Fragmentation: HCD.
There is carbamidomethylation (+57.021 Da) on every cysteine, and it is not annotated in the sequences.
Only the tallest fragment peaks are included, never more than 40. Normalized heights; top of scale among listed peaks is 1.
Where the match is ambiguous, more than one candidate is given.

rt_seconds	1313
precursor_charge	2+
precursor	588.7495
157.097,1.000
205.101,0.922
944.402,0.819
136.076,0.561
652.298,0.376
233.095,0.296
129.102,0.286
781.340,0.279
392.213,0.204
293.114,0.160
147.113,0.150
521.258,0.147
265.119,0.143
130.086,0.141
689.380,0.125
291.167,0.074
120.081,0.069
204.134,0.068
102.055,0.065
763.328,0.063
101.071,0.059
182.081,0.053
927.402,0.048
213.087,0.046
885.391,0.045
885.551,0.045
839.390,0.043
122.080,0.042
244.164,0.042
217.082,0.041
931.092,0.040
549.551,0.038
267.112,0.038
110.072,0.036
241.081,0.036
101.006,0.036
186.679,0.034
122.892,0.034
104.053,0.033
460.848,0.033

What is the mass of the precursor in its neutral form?
1175.484 Da, i.e. (m/z − 1.00728) × 2.

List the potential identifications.
TMYEMETSGK (confident)

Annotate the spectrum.
- E immonium, 102.055
- M immonium, 104.053
- y1-18, 129.102
- y1-17, 130.086
- Y immonium, 136.076
- y1, 147.113
- y2, 204.134
- a2, 205.101
- b2, 233.095
- int(YE-28), 265.119
- y3, 291.167
- int(YE), 293.114
- y4, 392.213
- y5, 521.258
- y6, 652.298
- y7-18, 763.328
- y7, 781.340
- y8, 944.402